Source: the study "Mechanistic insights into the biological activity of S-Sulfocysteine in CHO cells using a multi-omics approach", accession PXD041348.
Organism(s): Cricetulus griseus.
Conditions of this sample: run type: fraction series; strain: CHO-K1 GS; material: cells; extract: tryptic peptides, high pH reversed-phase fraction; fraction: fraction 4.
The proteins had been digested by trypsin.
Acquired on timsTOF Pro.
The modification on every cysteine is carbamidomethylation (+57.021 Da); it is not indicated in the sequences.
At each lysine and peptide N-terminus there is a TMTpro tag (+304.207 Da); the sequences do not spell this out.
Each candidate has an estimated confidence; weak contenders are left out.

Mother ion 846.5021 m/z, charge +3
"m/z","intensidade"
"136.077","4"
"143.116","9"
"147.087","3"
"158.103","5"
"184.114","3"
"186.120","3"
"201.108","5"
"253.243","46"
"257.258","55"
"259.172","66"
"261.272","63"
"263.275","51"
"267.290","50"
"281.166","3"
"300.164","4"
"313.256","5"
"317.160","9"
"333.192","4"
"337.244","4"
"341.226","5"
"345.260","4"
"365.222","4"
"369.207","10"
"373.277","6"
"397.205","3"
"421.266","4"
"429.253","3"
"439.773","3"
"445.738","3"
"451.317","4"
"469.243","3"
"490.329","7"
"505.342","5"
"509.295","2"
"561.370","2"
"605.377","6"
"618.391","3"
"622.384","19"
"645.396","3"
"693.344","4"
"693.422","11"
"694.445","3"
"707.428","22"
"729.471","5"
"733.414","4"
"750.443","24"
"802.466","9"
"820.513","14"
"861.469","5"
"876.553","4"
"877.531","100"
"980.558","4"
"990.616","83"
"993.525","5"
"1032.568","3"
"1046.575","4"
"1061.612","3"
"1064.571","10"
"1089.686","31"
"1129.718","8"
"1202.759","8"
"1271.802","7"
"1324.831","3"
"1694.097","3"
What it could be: {"SLTTLGLVISALADQGAGKN": "very high"}
PTMs: only the fixed ones; Precursor mass error: +4.9 ppm; Explained intensity: 41%; Cleavages seen: 11 of 19
Annotation: 490.33 -> int. GK, 561.37 -> int. AGK, 618.39 -> int. GAGK, 622.38 -> y3, 693.42 -> y4, 707.43 -> b4, 733.41 -> y5-17, 750.44 -> y5, 820.51 -> b5, 861.47 -> y6-17, 877.53 -> b6, 990.62 -> b7, 993.53 -> y7, 1064.57 -> y8, 1089.69 -> b8, 1202.76 -> b9, 1271.80 -> b10-18